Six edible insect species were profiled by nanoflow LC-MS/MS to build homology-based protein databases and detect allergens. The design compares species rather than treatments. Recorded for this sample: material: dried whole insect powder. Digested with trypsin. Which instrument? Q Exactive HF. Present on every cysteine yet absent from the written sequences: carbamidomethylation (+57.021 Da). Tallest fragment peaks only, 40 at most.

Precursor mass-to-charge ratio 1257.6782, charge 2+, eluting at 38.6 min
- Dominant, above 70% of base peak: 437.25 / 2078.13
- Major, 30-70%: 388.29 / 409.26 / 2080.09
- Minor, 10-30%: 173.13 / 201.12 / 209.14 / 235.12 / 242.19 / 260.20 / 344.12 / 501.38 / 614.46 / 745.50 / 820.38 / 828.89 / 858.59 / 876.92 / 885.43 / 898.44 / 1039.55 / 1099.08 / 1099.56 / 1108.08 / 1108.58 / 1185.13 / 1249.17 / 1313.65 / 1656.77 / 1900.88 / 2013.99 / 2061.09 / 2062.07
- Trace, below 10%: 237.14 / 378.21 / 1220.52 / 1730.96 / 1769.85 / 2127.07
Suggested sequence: SIVHPSYNSNTLNNDIMLIKLK, probability 0.99
Modifications: none
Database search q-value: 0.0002
Order not shown by the fragments: S1-I2, P5-Y7, S9-L12, N13-D15, L21-K22
Peak identities: y2 at 260.20, y3 at 388.29, y4 at 501.38, y5 at 614.46, y6 at 745.50, y7 at 858.59, y15 at 1730.96, y18++ at 1039.55, y19++ at 1108.08, b2 at 201.12, b4 at 437.25, b8 at 898.44, b12 at 1313.65, b15 at 1656.77, b15++ at 828.89, b16 at 1769.85, b16++ at 885.43, b17 at 1900.88, b18 at 2013.99, b19 at 2127.07, y2-H2O at 242.19, y19-H2O++ at 1099.08, y19-NH3++ at 1099.56, b15-NH3++ at 820.38, b16-NH3++ at 876.92, a2 at 173.13, a4 at 409.26, parent-NH3++ at 1249.17, internal-VH-CO at 209.14, internal-HP at 235.12, internal-VH at 237.14, internal-NND at 344.12, y19++ iso1 at 1108.58